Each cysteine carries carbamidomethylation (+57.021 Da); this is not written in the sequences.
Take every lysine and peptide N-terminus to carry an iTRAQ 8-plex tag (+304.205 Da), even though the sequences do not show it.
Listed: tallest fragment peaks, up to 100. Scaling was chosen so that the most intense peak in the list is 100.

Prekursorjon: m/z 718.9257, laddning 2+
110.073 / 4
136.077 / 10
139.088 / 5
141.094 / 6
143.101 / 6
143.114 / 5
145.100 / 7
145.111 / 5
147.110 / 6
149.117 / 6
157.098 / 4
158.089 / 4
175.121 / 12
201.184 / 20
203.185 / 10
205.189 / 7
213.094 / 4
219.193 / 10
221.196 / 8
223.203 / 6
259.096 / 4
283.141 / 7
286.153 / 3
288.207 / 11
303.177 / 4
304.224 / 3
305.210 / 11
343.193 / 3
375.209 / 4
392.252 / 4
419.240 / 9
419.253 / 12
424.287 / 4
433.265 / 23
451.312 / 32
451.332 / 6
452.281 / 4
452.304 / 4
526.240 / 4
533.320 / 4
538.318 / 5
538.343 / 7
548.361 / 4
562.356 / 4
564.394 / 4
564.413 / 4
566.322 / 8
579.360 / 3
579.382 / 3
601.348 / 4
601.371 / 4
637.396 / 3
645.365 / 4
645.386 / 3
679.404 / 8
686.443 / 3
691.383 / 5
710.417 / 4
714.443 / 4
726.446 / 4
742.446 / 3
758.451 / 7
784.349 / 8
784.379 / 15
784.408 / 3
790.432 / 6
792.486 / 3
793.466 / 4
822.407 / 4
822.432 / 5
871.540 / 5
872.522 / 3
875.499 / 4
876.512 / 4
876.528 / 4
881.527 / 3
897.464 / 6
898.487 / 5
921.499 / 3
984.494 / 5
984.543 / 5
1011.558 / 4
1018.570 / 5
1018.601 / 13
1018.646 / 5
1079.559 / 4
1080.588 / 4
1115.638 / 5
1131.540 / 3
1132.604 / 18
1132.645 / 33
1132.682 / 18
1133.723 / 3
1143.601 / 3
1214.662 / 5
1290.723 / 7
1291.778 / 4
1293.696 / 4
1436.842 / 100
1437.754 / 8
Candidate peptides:
- NFLLTQIQR	highly likely, 90%
Formula: C58[13C]7H109N18[15N]O17
Mass error: -6.0 ppm
Share of listed intensity explained: 27%
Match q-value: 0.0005
Protein match: 2'-5' oligoadenylate synthase (OAS2, A0ABI7Y4I1)
Protein positions: 623-631
Precursor neutral mass: 1435.837 Da
Annotation: 158.089: y1-NH3, 175.121: y1, 286.153: y2-NH3, 303.177: y2, 305.210: tag ion, 419.253: b1, 566.322: b2, 645.365: y5, 679.404: b3, 710.417: prec-NH3^2+, 758.451: y6, 792.486: b4, 871.540: y7, 876.512: b5-NH3, 1018.601: y8, 1436.842: prec

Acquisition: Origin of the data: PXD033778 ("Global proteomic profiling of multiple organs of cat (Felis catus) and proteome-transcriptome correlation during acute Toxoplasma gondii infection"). Organism: Felis catus. Sample conditions: time: 7 days post-infection. Enzyme: trypsin. Spectra were acquired on TripleTOF 5600.